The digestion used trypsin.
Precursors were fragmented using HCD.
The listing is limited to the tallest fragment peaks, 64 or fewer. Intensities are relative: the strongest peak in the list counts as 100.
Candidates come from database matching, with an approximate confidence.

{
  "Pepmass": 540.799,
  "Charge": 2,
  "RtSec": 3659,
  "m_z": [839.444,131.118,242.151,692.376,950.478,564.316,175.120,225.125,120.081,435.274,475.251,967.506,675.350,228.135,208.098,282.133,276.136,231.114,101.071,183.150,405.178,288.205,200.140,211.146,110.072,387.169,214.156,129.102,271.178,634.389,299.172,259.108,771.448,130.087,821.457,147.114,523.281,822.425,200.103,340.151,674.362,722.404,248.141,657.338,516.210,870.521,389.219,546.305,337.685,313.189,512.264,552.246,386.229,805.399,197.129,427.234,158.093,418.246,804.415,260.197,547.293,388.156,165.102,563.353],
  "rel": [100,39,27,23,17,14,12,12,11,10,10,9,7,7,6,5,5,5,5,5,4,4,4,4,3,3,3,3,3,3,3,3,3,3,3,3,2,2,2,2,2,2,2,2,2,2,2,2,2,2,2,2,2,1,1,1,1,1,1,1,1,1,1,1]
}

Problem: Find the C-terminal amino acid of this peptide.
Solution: Residue: arginine (R).

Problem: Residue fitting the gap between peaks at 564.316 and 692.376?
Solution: The peaks are 128.060 apart, matching glutamine (Q) with residue mass 128.059.

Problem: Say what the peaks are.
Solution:
* 101.07 = imm. Q
* 120.08 = imm. F
* 158.09 = y1-NH3+
* 175.12 = y1+
* 214.16 = a2+
* 225.13 = b2-NH3+
* 242.15 = b2+
* 248.14 = int. QF-CO
* 271.18 = y2-NH3+
* 276.14 = int. QF
* 288.21 = y2+
* 337.69 = y5-H2O++
* 387.17 = int. FQE-H2O
* 389.22 = b3+
* 405.18 = int. FQE
* 418.25 = y3-NH3+
* 435.27 = y3+
* 475.25 = y7-H2O++
* 546.31 = y4-H2O+
* 547.29 = y4-NH3+
* 552.25 = int. FQEF
* 564.32 = y4+
* 674.36 = y5-H2O+
* 675.35 = y5-NH3+
* 692.38 = y5+
* 822.43 = y6-NH3+
* 839.44 = y6+
* 950.48 = y7-NH3+
* 967.51 = y7+

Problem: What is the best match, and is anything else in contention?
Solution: LQFQEFLR
ID confidence: 99%

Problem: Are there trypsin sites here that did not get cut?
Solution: None present.

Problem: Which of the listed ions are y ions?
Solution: y1, y2, y3, y4, y5, y6 and y7.

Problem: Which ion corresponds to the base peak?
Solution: It is y6+ at m/z 839.444: the last 6 residues (FQEFLR), charge 1+.